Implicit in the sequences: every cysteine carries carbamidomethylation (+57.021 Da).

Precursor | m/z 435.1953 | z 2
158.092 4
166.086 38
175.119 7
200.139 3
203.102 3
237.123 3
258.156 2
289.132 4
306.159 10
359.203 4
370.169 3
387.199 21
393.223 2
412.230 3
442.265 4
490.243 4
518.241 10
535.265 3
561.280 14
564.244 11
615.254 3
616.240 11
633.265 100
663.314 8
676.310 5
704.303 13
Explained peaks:
b5	633.265
y1	166.086
b3	387.199
b6	704.303
b5-NH3	616.240
b4	518.241
a6	676.310
a3	359.203
a4	490.243
b3-NH3	370.169
b5-H2O	615.254
y2	237.123
b2	258.156
Suggested sequence: RTEMDAF
Conf.: 98%
PTMs: none | Elemental formula: C36H56N10O13S | Monoisotopic mass: 868.3749 Da | Matched intensity: 74% | Bond coverage: 5 of 6 | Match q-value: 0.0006 | Precursor neutral mass: 868.376 Da | Order taken from the database: R1-T2

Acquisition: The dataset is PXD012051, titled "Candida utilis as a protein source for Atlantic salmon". Organism: Salmo salar. Recorded for this sample: material: blood plasma. Digested with trypsin. Tandem mass spectra were obtained on Q Exactive.